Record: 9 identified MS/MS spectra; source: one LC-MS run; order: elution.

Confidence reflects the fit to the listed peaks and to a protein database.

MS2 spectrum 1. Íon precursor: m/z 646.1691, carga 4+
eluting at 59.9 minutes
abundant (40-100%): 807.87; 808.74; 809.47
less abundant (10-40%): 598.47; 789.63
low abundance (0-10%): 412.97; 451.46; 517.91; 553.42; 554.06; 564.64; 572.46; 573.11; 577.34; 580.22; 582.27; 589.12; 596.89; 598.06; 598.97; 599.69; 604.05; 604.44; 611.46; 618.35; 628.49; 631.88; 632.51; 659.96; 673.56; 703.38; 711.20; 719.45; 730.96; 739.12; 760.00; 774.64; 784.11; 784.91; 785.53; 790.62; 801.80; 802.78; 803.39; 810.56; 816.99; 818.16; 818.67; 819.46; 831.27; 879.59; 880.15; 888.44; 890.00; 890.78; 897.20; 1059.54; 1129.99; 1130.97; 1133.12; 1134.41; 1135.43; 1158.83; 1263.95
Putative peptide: (tmtpro)-SK(tmtpro)PLAASPK(tmtpro)PGALK(tmtpro) (prob. 99%)
Calculated mass: 2580.6473 Da | Intensity explained: 16%
Annotated peaks:
b(9)+++ 598.47
b(7)++ 632.51
y(7)++ 659.96
y(9)++ 739.12
y(10)++ 774.64
y(5) 789.63
y(5) 13C 790.62
y(12)++ 879.59
b(9)++ 897.20

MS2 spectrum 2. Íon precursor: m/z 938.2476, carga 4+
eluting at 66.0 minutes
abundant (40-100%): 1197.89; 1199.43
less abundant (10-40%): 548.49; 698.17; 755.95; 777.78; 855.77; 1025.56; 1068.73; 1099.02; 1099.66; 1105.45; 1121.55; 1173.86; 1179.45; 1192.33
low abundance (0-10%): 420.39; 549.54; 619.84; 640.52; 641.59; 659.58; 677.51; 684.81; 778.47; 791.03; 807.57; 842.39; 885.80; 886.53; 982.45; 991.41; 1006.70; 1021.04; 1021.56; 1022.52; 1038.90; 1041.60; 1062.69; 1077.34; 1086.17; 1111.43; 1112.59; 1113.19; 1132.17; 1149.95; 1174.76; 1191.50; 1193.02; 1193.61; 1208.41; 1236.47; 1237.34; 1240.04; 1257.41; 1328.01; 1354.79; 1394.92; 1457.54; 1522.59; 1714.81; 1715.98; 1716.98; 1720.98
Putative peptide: (tmtpro)-DQALK(tmtpro)DDDAETGLTDGEEK(tmtpro)EEPK(tmtpro) (prob. 99%)
Calculated mass: 3748.9637 Da | Intensity explained: 27%
Annotated peaks:
b(1) 420.39
y(2) or b(2) 548.49
y(5)++ 619.84
b(6)++ 640.52
y(3) 677.51
b(7)++ 698.17
y(8)++ 777.78
b(9)++ 791.03
b(10)++ 855.77
y(13)++ 1021.04
b(20)+++ 1025.56
b(14)++ 1041.60
b(15)++ 1099.02
y(15)++ 1121.55
b(17)++ 1192.33
b(7) 1394.92

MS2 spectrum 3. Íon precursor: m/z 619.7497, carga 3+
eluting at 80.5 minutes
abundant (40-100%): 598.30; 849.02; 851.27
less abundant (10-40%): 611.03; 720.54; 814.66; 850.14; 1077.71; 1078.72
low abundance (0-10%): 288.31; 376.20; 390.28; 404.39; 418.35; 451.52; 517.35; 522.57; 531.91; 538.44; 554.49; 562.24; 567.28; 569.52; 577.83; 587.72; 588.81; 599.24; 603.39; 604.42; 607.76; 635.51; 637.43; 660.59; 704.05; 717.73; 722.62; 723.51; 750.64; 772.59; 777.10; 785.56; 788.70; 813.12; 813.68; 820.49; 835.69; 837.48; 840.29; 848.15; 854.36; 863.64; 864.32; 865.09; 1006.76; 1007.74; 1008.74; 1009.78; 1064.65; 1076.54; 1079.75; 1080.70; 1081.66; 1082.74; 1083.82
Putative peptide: (tmtpro)-LGLK(tmtpro)SLVSK(tmtpro) (prob. 90%)
Calculated mass: 1856.2281 Da | Intensity explained: 17%
Annotated peaks:
a(1) 390.28
b(1) 418.35
y(1) 451.52
y(2) 538.44
b(5)++ 554.49
b(6)++ 611.03
y(6)++ 635.51
y(3) 637.43
b(7)++ 660.59
b(8)++ 704.05
y(8)++ 720.54
y(4) 750.64
y(5) 837.48

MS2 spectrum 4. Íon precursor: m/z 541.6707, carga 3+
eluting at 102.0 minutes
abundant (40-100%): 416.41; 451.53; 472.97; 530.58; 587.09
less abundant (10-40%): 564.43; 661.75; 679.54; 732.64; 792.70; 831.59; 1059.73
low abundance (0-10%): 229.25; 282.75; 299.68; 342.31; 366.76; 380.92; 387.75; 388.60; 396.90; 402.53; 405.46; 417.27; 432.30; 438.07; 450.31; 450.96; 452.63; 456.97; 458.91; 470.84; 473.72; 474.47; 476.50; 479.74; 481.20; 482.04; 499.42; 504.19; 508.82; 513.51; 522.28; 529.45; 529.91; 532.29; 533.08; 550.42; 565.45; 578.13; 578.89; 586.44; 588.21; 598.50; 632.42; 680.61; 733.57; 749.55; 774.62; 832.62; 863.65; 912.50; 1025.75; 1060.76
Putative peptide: (tmtpro)-LDQAVLDLK(tmtpro) (prob. 99%)
Calculated mass: 1621.9900 Da | Intensity explained: 77%
Annotated peaks:
y(4)++ 396.90
b(5)++ 416.41
y(1) 451.53
y(1) 13C 452.63
b(6)++ 472.97
y(6)++ 482.04
b(7)++ 530.58
y(2) 564.43
y(2) 13C 565.45
b(8)++ 587.09
b(3) or y(3)-H2O 661.75
y(3) 679.54
y(3) 13C 680.61
b(4) 732.64
b(4) 13C 733.57
y(4) 792.70
b(5) 831.59
b(5) 13C 832.62
b(7) 1059.73
b(7) 13C 1060.76

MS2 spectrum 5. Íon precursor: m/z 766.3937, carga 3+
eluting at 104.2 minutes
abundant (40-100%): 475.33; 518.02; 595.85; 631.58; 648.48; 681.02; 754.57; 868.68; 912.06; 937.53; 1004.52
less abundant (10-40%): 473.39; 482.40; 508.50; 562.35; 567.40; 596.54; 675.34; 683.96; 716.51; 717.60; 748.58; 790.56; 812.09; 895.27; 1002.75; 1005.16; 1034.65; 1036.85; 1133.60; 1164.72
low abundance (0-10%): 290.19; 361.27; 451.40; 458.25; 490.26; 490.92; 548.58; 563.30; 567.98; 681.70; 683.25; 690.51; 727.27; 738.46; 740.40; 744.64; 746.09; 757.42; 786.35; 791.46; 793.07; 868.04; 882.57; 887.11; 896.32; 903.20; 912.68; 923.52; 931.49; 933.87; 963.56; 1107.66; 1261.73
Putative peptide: (tmtpro)-GTGGVDTAAVGAVFDISNADR (prob. 99%)
Calculated mass: 2296.1620 Da | Intensity explained: 66%
Annotated peaks:
y(2) 290.19
y(3) 361.27
y(4)-NH3 458.25
y(4) 475.33
b(8)++ 482.40
b(9)++ 518.02
y(5) 562.35
y(5) 13C 563.30
b(10)++ 567.40
b(11)++ 595.85
b(12)++ 631.58
y(6) 675.34
b(13)++ 681.02
y(7) 790.56
b(16)++ 868.68
b(17)-H2O++ 903.20
b(17)++ 912.06
y(8) 937.53
b(8) 963.56
b(19)++ 1004.52
b(9) 1034.65
y(9) 1036.85
y(10) 1107.66
b(10) 1133.60
y(11) 1164.72
b(12) 1261.73

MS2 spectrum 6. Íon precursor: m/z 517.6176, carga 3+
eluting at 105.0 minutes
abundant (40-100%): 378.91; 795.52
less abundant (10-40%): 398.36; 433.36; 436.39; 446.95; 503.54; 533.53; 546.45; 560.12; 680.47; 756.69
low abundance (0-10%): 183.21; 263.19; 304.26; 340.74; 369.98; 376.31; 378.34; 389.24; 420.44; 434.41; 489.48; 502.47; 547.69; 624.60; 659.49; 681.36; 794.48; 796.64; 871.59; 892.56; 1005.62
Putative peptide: (tmtpro)-DLFDPIIEER (prob. 99%)
Calculated mass: 1549.8313 Da | Intensity explained: 92%
Annotated peaks:
y(2) 304.26
y(6)-H2O++ 369.98
y(6)++ 378.91
b(4)++ 398.36
b(1) 420.44
y(3) 433.36
y(3) 13C 434.41
y(7)++ 436.39
b(5)++ 446.95
b(6)++ 503.54
b(2) 533.53
y(4) 546.45
b(7)++ 560.12
b(8)++ 624.60
y(5) 659.49
b(3) 680.47
b(3) 13C 681.36
y(6) 756.69
b(4) 795.52
b(4) 13C 796.64
y(7) 871.59
b(5) 892.56
b(6) 1005.62

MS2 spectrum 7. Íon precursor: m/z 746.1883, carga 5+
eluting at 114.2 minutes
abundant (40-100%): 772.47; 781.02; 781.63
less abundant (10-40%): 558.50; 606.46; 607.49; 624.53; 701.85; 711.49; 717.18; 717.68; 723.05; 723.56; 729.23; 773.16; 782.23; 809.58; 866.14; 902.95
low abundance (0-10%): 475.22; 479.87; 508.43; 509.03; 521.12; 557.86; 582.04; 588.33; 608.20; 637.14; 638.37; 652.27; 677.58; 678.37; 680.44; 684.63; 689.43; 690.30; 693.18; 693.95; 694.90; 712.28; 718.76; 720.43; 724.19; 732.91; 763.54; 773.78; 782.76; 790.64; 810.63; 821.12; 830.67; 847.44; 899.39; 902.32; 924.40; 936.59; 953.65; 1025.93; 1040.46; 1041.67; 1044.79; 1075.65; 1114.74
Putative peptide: (tmtpro)-SLDGAPIGVVDQSPPGEGSVPGPGVISYTTIQDGR (prob. 90%)
Calculated mass: 3725.9073 Da | Intensity explained: 30%
Annotated peaks:
y(4) 475.22
b(8)++ 508.43
b(9)++ 557.86
y(5) 588.33
y(6) 689.43
b(12)++ 729.23
b(13)++ or y(7)-H2O 772.47
y(15)++ 781.02
y(18)++ 902.95
y(9) 1040.46
b(9) 1114.74

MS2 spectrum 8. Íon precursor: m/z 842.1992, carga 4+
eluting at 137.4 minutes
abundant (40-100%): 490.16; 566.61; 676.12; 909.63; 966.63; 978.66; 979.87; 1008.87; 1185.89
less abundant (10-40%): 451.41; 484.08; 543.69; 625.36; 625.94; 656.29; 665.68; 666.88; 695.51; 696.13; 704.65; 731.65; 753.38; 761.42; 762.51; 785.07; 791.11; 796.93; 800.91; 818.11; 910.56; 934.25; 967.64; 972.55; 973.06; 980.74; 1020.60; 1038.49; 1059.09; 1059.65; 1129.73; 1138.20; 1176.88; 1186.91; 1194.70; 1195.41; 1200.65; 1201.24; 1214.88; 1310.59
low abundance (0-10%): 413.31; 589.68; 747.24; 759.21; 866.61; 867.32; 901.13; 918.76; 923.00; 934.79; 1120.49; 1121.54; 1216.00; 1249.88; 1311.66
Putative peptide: (tmtpro)-SIWAFGPDATGPNILVDDTLPSEVDK(tmtpro) (prob. 90%)
Calculated mass: 3364.7688 Da | Intensity explained: 55%
Annotated peaks:
y(1) 451.41
y(6)++ 490.16
y(2) 566.61
y(3) 665.68
b(10)++ 676.12
b(4) 762.51
y(12)++ 818.11
b(14)++ 866.61
b(5) 909.63
b(5) 13C 910.56
b(6) 966.63
b(6) 13C 967.64
b(16)++ 972.55
y(6) 978.66
y(16)++ 1008.87
y(17)++ 1059.09
b(19)++ 1138.20
b(20)-H2O++ 1185.89
b(20)++ 1194.70
y(20)++ 1200.65
b(9) 1249.88

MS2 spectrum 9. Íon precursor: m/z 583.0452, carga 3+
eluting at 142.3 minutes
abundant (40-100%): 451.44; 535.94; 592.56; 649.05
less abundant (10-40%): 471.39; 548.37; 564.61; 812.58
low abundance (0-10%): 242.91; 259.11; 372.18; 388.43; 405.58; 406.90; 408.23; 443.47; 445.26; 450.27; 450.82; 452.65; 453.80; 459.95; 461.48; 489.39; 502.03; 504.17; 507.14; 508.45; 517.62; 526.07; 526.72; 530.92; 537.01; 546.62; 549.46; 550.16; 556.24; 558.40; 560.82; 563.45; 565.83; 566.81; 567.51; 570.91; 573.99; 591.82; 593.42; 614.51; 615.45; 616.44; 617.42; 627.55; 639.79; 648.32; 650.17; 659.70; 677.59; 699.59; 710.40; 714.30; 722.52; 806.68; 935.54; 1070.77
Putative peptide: (tmtpro)-ALPILEELLK(tmtpro) (prob. 99%)
Calculated mass: 1746.1152 Da | Intensity explained: 72%
Annotated peaks:
b(5)++ 406.90
y(1) 451.44
b(2)-H2O or b(6)++ 471.39
b(2) 489.39
b(7)++ 535.94
y(2) 564.61
b(8)++ 592.56
b(9)++ 649.05
y(3) 677.59
b(4) 699.59
b(5) 812.58
b(7) 1070.77

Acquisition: The sample derives from Mus musculus. Protease for the digest: trypsin. Acquired on Orbitrap Eclipse with CID. The fragment scans are low resolution (about ±0.5 m/z).